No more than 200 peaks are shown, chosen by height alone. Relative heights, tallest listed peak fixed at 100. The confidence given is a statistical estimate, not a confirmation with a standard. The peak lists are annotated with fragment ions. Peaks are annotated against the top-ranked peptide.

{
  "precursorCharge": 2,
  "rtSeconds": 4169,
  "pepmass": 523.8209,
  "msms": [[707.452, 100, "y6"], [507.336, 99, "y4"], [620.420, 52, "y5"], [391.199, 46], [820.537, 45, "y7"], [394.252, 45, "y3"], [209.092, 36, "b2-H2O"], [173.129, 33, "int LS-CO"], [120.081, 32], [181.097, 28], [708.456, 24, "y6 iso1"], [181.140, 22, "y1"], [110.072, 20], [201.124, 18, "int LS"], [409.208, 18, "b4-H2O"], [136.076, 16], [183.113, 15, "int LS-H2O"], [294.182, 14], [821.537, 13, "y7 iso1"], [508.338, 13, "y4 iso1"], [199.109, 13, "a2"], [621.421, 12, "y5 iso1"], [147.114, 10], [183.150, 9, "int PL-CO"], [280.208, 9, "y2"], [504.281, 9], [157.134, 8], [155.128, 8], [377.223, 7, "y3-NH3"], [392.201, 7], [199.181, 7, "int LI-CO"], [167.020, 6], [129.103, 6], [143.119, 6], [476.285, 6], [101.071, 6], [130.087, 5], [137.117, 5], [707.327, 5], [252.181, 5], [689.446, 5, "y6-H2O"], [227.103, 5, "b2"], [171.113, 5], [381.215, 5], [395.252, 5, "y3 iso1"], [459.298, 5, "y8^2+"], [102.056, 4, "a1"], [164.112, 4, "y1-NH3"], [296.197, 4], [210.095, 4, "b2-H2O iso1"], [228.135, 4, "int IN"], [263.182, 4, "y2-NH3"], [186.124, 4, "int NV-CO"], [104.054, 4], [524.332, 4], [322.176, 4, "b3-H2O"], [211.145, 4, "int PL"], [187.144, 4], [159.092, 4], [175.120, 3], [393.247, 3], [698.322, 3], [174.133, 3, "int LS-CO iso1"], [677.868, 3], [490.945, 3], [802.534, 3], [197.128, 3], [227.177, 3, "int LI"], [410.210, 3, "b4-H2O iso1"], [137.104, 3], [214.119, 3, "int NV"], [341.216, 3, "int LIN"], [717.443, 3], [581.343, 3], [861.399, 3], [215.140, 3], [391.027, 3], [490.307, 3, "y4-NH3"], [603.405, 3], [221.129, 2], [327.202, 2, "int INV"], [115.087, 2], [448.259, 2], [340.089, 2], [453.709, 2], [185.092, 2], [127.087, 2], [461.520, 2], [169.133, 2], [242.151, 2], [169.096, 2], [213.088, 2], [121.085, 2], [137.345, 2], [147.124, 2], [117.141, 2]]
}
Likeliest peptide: EPLSLINVR(+6.02) [0.99]
Intensity explained: 65%
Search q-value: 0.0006

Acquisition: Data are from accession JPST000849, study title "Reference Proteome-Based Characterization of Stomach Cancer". Species: Homo sapiens. Sample details: strain: SNU-16; material: cells; health: stomach cancer; fraction: fraction 6. Proteolysis: trypsin. MS2 spectra: HCD, acquired on Q Exactive.